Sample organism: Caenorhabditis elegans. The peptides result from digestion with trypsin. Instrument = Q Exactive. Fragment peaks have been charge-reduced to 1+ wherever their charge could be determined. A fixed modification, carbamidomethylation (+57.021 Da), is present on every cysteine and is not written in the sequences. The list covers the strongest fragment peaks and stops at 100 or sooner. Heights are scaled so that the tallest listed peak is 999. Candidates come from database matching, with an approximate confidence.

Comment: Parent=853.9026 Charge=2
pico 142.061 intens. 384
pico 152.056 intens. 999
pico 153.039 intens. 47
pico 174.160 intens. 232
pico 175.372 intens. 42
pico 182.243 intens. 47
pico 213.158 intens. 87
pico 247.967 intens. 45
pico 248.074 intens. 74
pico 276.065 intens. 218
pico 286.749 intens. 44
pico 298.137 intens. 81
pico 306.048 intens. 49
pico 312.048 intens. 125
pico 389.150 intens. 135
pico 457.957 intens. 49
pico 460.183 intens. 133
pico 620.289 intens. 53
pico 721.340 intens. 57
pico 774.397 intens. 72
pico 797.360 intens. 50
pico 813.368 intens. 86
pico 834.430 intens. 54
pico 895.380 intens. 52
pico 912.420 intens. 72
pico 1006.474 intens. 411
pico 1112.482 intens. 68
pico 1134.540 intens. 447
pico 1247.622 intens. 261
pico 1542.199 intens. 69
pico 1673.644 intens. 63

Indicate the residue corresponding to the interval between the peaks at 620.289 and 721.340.
The match is threonine (T): gap 101.051, residue mass 101.048.

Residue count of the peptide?
Peptide length = 15 residues.

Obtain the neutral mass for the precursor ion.
Evaluating 2 × (m/z − 1.00728) gives 1705.791 Da.

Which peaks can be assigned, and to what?
248.074: a2
276.065: b2
389.150: b3
460.183: b4
620.289: y5
721.340: y6
834.430: y7
1006.474: y9
1134.540: y10
1247.622: y11

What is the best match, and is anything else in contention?
- N(deam)CIALQGDITTNETR (99%)